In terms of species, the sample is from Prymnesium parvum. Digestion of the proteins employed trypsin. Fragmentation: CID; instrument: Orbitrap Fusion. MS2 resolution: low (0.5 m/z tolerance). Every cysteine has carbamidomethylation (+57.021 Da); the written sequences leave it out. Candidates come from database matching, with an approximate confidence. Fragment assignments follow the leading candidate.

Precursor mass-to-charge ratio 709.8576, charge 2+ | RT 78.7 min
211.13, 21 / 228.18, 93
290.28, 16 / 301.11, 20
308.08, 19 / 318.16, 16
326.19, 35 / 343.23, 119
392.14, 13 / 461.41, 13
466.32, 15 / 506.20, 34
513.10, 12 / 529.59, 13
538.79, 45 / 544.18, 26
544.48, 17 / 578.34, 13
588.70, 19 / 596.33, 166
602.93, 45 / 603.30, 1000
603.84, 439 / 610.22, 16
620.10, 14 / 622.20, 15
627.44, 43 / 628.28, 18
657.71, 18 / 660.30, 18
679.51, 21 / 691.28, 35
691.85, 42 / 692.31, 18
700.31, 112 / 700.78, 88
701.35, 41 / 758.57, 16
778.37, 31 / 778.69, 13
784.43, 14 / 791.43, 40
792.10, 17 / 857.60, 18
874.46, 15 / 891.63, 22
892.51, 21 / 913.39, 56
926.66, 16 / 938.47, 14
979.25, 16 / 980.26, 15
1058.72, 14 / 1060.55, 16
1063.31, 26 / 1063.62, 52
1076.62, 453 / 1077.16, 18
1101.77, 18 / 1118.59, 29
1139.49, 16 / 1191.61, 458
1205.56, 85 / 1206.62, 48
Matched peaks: 301.11 y3+; 1076.62 y10+; 538.79 y10++; 1191.61 y11+; 596.33 y11++; 228.18 b2+; 343.23 b3+; 1118.59 b10+; 211.13 b2-NH3+; 326.19 b3-NH3+; 700.78 parent-H2O++
Sequence: NIDPSTYDLVGPK (prob. 0.99)
Modifications: none | Mass error: -5.8 ppm | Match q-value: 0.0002 | Protein match: Uncharacterized protein (AB1Y20_013876, A0AB34IHR0) | Organism: Prymnesium parvum | Residues the ladder does not order: N1-I2, P4-V10, G11-K13